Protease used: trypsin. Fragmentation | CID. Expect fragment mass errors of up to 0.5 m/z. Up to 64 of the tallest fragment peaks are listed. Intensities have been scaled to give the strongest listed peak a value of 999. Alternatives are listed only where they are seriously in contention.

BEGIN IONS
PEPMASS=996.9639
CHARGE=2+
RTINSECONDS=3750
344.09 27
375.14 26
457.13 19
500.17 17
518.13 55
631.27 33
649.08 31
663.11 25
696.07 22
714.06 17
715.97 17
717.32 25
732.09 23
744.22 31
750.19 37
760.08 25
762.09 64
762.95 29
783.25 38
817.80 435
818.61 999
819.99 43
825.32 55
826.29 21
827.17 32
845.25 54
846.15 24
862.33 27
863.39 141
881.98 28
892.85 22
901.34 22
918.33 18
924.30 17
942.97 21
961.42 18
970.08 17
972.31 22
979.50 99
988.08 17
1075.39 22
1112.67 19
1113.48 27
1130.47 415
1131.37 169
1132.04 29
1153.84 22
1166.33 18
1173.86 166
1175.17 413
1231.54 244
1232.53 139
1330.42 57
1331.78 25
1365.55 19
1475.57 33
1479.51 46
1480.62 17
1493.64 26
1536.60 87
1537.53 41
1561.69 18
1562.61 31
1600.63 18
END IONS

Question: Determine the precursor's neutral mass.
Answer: 1991.913 Da; that is (m/z − 1.00728) times 2.

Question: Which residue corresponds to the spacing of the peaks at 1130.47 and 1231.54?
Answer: They sit 101.07 apart, and that matches threonine (T) (residue mass 101.05).

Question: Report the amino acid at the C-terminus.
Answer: Lysine, i.e. K.

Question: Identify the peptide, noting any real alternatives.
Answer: TEIIGC[Methylthio]VTPDGTEINAGEK, probability 99%

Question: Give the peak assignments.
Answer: {"344.09": "b3", "457.13": "b4", "500.17": "y5-H2O", "518.13": "y5", "631.27": "y6", "663.11": "b6", "744.22": "b7-H2O", "825.32": "y16^2", "845.25": "b8-H2O", "846.15": "b8-H2O+i", "863.39": "b8", "881.98": "y17^2", "901.34": "y9-NH3", "1075.39": "b10", "1113.48": "y11-NH3", "1130.47": "y11", "1131.37": "y11+i", "1231.54": "y12", "1232.53": "y12+i", "1330.42": "y13", "1475.57": "b14", "1479.51": "y14", "1480.62": "y14+i", "1536.60": "y15", "1537.53": "y15+i"}